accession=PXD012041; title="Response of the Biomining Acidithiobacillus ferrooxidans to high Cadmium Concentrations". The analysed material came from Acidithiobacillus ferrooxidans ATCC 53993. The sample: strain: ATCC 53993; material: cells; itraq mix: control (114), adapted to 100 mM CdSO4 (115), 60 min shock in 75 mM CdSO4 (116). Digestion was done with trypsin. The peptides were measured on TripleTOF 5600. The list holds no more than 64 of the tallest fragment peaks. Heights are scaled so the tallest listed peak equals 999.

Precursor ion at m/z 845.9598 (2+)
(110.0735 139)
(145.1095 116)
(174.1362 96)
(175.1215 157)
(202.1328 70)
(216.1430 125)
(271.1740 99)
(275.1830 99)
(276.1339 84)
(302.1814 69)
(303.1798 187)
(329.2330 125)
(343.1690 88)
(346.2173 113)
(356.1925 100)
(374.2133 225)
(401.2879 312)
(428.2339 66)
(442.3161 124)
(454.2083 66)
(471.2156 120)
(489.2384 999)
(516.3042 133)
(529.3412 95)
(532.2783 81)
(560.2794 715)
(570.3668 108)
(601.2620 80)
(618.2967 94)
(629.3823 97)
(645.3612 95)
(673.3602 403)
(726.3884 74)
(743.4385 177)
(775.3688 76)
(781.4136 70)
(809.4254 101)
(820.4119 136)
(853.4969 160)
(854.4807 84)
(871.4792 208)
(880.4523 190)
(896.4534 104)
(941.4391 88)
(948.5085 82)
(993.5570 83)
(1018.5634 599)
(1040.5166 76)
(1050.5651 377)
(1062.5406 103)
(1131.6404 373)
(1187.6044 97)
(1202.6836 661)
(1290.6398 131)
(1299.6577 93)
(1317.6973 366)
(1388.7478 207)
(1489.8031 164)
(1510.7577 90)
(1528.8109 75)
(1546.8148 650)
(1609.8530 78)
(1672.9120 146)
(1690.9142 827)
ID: [iTRAQ4plex]-GTADAIFQNIDILR - 0.99
Modified residues: an iTRAQ 4-plex tag on the N-terminus
Mass error: -7.2 ppm
Share of listed intensity explained: 65%
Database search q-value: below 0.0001
From protein: Glucose-1-phosphate adenylyltransferase (glgC, A0A179BBB7)
Location: 118-131
Marked peaks: 175.12 y(1), 401.29 y(3), 516.30 y(4), 743.44 y(6), 1018.56 y(8), 1131.64 y(9), 1202.68 y(10), 1317.70 y(11), 1388.75 y(12), 1489.80 y(13), 202.13 b(1), 303.18 b(2), 374.21 b(3), 489.24 b(4), 560.28 b(5), 673.36 b(6), 948.51 b(8), 1062.54 b(9), 1290.64 b(11), 271.17 y(2)-NH3, 853.50 y(7)-H2O, 854.48 y(7)-NH3, 174.14 a(1), 275.18 a(2), 346.22 a(3), 1690.91 precursor, 276.13 int. FQ, 356.19 int. QNI, 471.22 int. QNID, 145.11 whole tag